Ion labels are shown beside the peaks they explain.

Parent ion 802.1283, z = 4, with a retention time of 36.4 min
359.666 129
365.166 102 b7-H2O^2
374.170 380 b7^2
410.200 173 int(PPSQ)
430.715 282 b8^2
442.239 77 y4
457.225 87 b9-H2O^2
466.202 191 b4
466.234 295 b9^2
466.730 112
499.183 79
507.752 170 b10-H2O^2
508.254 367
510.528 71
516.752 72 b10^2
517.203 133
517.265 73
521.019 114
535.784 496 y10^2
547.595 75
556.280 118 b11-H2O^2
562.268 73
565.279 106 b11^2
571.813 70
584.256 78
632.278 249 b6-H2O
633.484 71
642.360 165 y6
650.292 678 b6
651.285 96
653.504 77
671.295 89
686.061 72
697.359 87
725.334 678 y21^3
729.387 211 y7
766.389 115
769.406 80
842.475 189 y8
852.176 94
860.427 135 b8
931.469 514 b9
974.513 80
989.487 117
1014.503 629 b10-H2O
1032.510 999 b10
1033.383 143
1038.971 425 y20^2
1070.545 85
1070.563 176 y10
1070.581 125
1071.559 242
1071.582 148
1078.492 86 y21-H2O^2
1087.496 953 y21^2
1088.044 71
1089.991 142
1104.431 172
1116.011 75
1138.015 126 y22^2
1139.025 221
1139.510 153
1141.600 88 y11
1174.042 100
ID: SPH[+57.0215]SPSPIATPPSQSSSC[+57.0215]SDAPMLSTVHSAK
Confidence: long shot
Other candidates: [+57.0215]-SPHSPSPIATPPSQSSSC[+57.0215]SDAPMLSTVHSAK - long shot

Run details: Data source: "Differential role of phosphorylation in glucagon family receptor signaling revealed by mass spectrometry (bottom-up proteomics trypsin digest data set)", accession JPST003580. The sample was taken from Homo sapiens. Conditions of this sample: strain: FreeStyle 293-F; material: cells; treatment: glucagon (1-29); dose: 1 µM; time: 10 min. The peptides result from digestion with trypsin.